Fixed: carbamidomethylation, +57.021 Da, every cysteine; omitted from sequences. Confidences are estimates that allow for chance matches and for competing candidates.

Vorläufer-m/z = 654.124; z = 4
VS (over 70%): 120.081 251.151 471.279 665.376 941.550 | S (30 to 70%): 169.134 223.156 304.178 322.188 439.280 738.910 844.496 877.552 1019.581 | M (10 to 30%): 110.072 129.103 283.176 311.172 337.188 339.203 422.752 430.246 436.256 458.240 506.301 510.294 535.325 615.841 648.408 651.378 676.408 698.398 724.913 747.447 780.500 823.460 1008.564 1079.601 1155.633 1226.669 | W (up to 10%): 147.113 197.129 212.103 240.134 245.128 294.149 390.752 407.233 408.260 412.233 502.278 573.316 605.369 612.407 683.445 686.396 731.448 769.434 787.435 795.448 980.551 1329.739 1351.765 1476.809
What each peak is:
147.11: y1 +K
294.15: y2 +M(ox)
407.23: y3 +L
506.30: y4 +V
605.37: y5 +V
676.41: y6 +A
747.45: y7 +A
844.50: y8 +P
422.75: y8++
941.55: y9 +P
471.28: y9++
251.15: b2 +HL
322.19: b3 +A
573.32: b6 +PPG
686.40: b7 +L
823.46: b8 +H
412.23: b8++
1019.58: b10 +PV
510.29: b10++
615.84: b13++ +PGG
1329.74: b14 +V
665.38: b14++
1476.81: b15 +F
738.91: b15++
787.44: b16++ +P
129.10: y1-H2O
612.41: y6-CH4SO
683.45: y7-CH4SO
780.50: y8-CH4SO
390.75: y8-CH4SO++
877.55: y9-CH4SO
439.28: y9-CH4SO++
304.18: b3-H2O
1155.63: b12-H2O
223.16: a2
169.13: int. PV-CO
197.13: int. PV
212.10: int. PGG
240.13: int. PAA
245.13: int. FP
311.17: int. VPGG
337.19: int. PPAA
339.20: int. PAAV
436.26: int. PPAAV
458.24: int. PGGVF
502.28: int. PPGLH
535.33: int. PPAAVV
110.07: H immonium
120.08: F immonium
Leading candidate: HLAPPGLHPVPGGVFPVPPAAVVLM(ox)K (confidence 99%)
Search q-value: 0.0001
Residues the ladder does not order: H1-L2, P4-G6, P9-V10, P11-G13

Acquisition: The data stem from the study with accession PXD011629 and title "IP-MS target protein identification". Sample details: material: SDS-PAGE gel band of immunoprecipitate; treatment: immunoprecipitation with monoclonal antibody; extract: antibody pull-down, in-gel digest. The digesting enzyme was trypsin. How were the ions fragmented? By HCD.